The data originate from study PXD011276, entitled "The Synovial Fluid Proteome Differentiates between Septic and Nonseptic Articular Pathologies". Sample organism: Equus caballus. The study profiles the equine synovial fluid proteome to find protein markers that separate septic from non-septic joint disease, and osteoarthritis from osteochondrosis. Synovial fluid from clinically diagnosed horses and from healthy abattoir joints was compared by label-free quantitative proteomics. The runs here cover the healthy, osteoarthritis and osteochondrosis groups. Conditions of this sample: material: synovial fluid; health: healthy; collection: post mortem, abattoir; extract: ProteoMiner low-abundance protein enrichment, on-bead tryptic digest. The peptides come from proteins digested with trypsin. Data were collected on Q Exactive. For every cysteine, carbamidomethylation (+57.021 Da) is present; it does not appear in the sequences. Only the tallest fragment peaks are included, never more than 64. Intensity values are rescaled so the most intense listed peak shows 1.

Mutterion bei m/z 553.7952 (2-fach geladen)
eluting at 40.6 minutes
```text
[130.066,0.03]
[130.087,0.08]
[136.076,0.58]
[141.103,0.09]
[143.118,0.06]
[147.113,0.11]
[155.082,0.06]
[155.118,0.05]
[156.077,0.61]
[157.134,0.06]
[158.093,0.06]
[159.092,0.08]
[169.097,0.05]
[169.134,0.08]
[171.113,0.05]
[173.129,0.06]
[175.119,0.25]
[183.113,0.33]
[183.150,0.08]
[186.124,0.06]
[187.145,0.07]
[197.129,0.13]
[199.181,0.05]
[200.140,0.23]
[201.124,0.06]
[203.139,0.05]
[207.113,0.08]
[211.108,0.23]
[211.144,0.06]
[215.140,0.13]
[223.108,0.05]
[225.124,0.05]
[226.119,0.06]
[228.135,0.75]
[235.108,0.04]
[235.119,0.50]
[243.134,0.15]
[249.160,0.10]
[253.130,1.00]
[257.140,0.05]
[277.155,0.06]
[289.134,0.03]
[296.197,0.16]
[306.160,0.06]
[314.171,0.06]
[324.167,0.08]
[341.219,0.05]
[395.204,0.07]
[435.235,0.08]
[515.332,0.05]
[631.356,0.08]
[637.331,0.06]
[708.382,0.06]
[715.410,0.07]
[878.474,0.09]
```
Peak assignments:
253.130 → y2
228.135 → b2
156.077 → y1
235.119 → y2-H2O
200.140 → a2
211.108 → b2-NH3
324.167 → y3
395.204 → y4
637.331 → y6
314.171 → internal LEA
341.219 → b3
Possible identities: {"LNIELEAAPH": "99%"}
Modified residues: none; Mass error: -0.8 ppm; Explained intensity: 47%; Bond coverage: 7 of 9; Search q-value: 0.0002